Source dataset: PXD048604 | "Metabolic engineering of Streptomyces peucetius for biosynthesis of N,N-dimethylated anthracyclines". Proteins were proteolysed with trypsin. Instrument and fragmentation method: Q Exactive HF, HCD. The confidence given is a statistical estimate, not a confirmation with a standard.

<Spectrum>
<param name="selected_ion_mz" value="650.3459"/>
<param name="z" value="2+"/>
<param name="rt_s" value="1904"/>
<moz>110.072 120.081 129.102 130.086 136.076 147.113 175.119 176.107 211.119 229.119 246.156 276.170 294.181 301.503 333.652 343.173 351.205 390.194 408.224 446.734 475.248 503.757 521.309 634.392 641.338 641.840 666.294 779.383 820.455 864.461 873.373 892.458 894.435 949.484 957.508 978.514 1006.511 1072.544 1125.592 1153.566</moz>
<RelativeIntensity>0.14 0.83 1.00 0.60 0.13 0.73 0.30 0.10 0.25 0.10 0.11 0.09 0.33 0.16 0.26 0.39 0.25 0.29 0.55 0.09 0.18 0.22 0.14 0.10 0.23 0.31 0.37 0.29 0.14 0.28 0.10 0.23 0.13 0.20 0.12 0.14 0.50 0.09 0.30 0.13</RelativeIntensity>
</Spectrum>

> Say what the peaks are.
mz,ion
147.113,y1
294.181,y2
351.205,y3
408.224,y4
521.309,y5
634.392,y6
820.455,y8
957.508,y9
1072.544,y10
343.173,b3
666.294,b6
333.652,b6^2+
779.383,b7
390.194,b7^2+
892.458,b8
446.734,b8^2+
949.484,b9
475.248,b9^2+
1006.511,b10
503.757,b10^2+
1153.566,b11
129.102,y1-H2O
130.086,y1-NH3
276.170,y2-H2O
211.119,b2-NH3
978.514,a10
641.338,p-H2O^2+
641.840,p-NH3^2+
110.072,immonium H
120.081,immonium F

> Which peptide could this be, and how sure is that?
- ARDHGELLGGFK (confidence 99%)

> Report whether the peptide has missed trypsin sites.
Cleavage did not occur after R2; the total is 1.

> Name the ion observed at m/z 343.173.
The peak at m/z 343.173 is assigned to b3, which represents the first 3 residues (ARD), charge 1+.

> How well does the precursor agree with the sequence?
From the calculated m/z, 650.3438, an error of +3.2 ppm follows.

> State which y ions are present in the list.
y1, y2, y3, y4, y5, y6, y8, y9 and y10.